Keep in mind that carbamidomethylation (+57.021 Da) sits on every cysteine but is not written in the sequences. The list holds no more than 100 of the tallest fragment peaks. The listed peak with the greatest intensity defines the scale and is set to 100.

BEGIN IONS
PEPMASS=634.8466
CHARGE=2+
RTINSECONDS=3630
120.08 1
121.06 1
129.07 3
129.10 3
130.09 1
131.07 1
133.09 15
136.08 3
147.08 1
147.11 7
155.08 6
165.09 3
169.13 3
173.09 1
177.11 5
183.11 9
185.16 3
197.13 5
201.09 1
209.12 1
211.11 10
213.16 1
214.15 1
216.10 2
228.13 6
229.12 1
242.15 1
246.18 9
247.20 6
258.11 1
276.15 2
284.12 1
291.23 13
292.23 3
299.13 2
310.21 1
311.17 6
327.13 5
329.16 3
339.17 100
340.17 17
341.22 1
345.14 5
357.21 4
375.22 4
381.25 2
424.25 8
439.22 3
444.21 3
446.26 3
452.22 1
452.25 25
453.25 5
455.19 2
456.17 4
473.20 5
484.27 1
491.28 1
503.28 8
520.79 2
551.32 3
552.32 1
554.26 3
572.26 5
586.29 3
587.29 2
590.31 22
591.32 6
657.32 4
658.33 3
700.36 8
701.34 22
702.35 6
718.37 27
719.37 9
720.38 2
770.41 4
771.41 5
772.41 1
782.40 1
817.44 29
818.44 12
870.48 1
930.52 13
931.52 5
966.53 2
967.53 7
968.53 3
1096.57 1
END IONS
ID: QLPLCHPIYK
How sure: high, 95%
Competing matches: n/a
Modified residues: only the fixed ones
Elemental formula: C59H93N15O14S
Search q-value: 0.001
Measured neutral mass: 1267.679 Da
Stretches of unproven order: Q1-P3, H6-I8
Annotated peaks: 129.07 -> y1-H2O, 136.08 -> immonium Y, 147.11 -> y1, 310.21 -> y2, 311.17 -> a3, 329.16 -> y5++, 339.17 -> b3, 424.25 -> a4, 452.25 -> b4, 453.25 -> b4 isotope, 503.28 -> y4-NH3, 657.32 -> y5, 817.44 -> y6, 818.44 -> y6 isotope, 930.52 -> y7

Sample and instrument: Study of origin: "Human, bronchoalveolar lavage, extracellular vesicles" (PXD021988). Sample organism: Homo sapiens. Digested with trypsin. The data come from Orbitrap Fusion Lumos. The fragment scans are low resolution (about ±0.5 m/z).